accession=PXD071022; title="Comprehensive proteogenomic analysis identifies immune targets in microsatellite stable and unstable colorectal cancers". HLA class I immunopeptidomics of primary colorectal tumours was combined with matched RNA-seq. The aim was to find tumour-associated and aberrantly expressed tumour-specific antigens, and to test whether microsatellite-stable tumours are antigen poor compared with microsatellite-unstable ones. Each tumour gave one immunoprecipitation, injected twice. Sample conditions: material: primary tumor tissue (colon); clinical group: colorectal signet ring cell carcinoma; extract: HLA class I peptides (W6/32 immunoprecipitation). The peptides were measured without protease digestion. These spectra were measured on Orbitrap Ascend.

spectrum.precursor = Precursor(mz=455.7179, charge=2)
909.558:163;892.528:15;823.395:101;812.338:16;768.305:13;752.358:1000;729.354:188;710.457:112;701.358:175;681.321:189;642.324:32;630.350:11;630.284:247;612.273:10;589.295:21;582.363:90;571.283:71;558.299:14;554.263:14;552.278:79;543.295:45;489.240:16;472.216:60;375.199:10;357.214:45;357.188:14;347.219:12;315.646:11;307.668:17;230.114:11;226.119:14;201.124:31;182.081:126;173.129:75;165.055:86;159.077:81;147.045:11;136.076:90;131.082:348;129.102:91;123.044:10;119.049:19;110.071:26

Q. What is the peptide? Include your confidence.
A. SAAERDVY (99%)

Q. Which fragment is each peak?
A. a2+ = 131.082, Imm-Y = 136.076, b2+ = 159.077, y1+ = 182.081, b3+ = 230.114, b6++ = 315.646, internal AER = 357.188, internal AERD = 472.216, y4+ = 552.278, b6-H2O+ = 612.273, b6+ = 630.284, y5+ = 681.321, a7+ = 701.358, b7+ = 729.354, y6+ = 752.358, y7+ = 823.395

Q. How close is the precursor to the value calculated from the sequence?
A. +2.2 ppm, based on a calculated m/z of 455.7169.

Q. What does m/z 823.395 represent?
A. The peak at m/z 823.395 comes from y7+, that is, the last 7 residues (AAERDVY), charge 1+.

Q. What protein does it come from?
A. Proteasome subunit beta type-1 (PSMB1, P20618), residues 209 to 216.

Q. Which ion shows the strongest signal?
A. The signal at m/z 752.358 corresponds to y6+, namely the last 6 residues (AERDVY), charge 1+.